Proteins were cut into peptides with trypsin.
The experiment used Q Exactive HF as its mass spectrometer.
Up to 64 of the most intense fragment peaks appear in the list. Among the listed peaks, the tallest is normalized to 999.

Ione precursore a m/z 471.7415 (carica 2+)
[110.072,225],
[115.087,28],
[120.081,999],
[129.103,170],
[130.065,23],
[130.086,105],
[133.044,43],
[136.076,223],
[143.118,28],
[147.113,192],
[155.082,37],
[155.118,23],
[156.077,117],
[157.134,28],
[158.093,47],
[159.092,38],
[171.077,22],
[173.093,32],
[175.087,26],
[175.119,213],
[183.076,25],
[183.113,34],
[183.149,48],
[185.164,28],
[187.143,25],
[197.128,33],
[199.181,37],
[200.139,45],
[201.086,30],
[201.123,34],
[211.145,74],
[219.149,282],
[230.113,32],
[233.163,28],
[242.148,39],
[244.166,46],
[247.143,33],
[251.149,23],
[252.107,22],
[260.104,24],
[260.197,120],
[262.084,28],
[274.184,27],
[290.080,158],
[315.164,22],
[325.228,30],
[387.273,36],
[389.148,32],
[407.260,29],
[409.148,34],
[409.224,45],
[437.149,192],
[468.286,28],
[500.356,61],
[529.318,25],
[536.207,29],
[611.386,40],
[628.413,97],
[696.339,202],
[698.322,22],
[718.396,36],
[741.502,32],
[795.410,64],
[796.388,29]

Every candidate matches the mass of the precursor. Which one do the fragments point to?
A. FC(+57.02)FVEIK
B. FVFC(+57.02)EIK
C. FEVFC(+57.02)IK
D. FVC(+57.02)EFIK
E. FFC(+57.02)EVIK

Answer D: FVC(+57.02)EFIK. Totals of matched b and y ions: 3 for A, 5 for B, 3 for C, 7 for D and 3 for E.

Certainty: 95%
Marked peaks:
| m/z | ion |
|---|---|
| 120.081 | imm(F) |
| 219.149 | a2 |
| 696.339 | y5 |
| 147.113 | y1 |
| 437.149 | int C(+57.02)EF |
| 129.103 | y1-H2O |
| 290.080 | int C(+57.02)E |
| 260.197 | y2 |
| 130.086 | y1-NH3 |
| 795.410 | y6 |
| 133.044 | imm(C(cam)) |
| 247.143 | b2 |
| 389.148 | int VC(+57.02)E |
| 536.207 | b4 |
| 407.260 | y3 |
| 262.084 | int C(+57.02)E-CO |
| 260.104 | int VC(+57.02) |